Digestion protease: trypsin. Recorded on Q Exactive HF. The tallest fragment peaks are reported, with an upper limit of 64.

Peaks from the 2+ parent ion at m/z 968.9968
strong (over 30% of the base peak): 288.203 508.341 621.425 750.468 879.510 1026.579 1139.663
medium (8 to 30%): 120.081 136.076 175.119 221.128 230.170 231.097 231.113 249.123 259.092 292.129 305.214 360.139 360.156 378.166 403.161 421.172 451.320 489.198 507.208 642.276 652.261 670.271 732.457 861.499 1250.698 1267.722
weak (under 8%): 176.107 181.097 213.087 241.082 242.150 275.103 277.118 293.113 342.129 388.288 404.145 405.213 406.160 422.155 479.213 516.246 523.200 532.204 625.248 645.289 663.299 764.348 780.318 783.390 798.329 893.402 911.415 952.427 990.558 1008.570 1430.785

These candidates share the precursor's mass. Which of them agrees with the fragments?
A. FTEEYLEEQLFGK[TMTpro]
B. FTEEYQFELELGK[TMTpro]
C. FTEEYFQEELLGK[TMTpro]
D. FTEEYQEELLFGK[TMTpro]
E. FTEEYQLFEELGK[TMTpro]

E, which is FTEEYQLFEELGK[TMTpro].

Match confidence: firm
Explained peaks:
immonium F: 120.08
immonium Y: 136.08
TE-H2O internal: 213.09
a2: 221.13
TE internal: 231.10
b2-H2O: 231.11
EE-H2O internal: 241.08
QL internal: 242.15
b2: 249.12
EE internal: 259.09
EY-H2O internal: 275.10
FE internal: 277.12
YQ internal: 292.13
EY internal: 293.11
whole tag: 305.21
TEE-H2O internal: 342.13
TEE internal: 360.14
b3-H2O: 360.16
b3: 378.17
EYQ-H2O internal: 403.16
EEY-H2O internal: 404.15
YQL internal: 405.21
FEE internal: 406.16
EYQ internal: 421.17
EEY internal: 422.16
y1: 451.32
a4: 479.21
b4-H2O: 489.20
b4: 507.21
y2: 508.34
TEEY internal: 523.20
y3: 621.43
a5: 642.28
b5-H2O: 652.26
b5: 670.27
y4-H2O: 732.46
y4: 750.47
b6-H2O: 780.32
b6: 798.33
y5-H2O: 861.50
y5: 879.51
b7-H2O: 893.40
b7: 911.42
y6-H2O: 1008.57
y6: 1026.58
y7: 1139.66
y8-NH3: 1250.70
y8: 1267.72
y9: 1430.79